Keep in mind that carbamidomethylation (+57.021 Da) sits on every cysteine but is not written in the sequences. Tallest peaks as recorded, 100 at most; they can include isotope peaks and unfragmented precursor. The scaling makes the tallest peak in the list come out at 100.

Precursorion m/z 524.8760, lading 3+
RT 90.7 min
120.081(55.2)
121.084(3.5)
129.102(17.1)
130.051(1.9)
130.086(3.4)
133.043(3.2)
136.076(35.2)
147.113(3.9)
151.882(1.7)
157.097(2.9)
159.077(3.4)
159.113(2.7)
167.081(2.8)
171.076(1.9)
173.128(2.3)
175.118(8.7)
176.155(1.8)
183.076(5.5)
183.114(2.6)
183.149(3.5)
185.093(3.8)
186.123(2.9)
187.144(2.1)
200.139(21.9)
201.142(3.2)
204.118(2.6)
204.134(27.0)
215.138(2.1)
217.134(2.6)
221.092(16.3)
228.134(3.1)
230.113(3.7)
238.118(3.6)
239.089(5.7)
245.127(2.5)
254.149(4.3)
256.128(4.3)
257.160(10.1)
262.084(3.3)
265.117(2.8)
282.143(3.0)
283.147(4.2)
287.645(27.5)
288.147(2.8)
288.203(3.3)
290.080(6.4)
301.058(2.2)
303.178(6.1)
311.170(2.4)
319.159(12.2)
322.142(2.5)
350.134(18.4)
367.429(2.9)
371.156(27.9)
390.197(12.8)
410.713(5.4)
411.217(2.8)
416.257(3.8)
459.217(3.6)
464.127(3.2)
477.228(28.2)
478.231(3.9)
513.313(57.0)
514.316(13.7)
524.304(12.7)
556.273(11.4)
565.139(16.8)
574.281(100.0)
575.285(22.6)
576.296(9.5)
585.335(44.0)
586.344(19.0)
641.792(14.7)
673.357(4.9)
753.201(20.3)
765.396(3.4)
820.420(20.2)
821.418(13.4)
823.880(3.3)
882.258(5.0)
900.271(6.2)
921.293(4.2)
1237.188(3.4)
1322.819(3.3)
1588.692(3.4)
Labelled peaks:
* 574.281 = y6+
* 120.081 = imm. F
* 477.228 = y5+
* 371.156 = int(PSAD)
* 287.645 = y6++
* 204.134 = y2+
* 575.285 = y6+ iso1
* 753.201 = b6+
* 820.420 = y8+
* 129.102 = y1-H2O+
* 565.139 = b4+
* 821.418 = y8+ iso1
* 390.197 = y4+
* 319.159 = y3+
* 556.273 = y6-H2O+
* 290.080 = b2+
* 900.271 = b7+
* 410.713 = y8++
* 882.258 = b7-H2O+
* 673.357 = y7+
* 256.128 = int(PSA)
* 147.113 = y1+
* 478.231 = y5+ iso1
* 185.093 = int(PS)
* 230.113 = y5-H2O++
* 238.118 = int(PSA-H2O)
* 459.217 = y5-H2O+
* 121.084 = imm. F iso1
* 130.086 = y1-NH3+
* 159.077 = int(SA)
* 262.084 = a2+
* 133.043 = a1+
* 464.127 = int(CDMG)
* 157.097 = int(PS-CO)
* 186.123 = y2-H2O+
* 411.217 = y8++ iso1
* 167.081 = int(PS-H2O)
* 288.147 = y6++ iso1
Suggested sequence: CECDMGFVPSADGK - 0.99
Molecular formula: C63H97N17O24S3
Source protein: Fibrillin-1 (FBN1, P35555)
Protein positions: 1429-1442
Organism: Homo sapiens
Neutral mass: 1571.606 Da
Residues the ladder does not order: C1-E2, C3-D4, M5-G6

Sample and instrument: Source species: Homo sapiens. The sample: material: omental adipose tissue; method: label-free, Q Exactive. Proteolytic enzyme: trypsin. The method of fragmentation was HCD.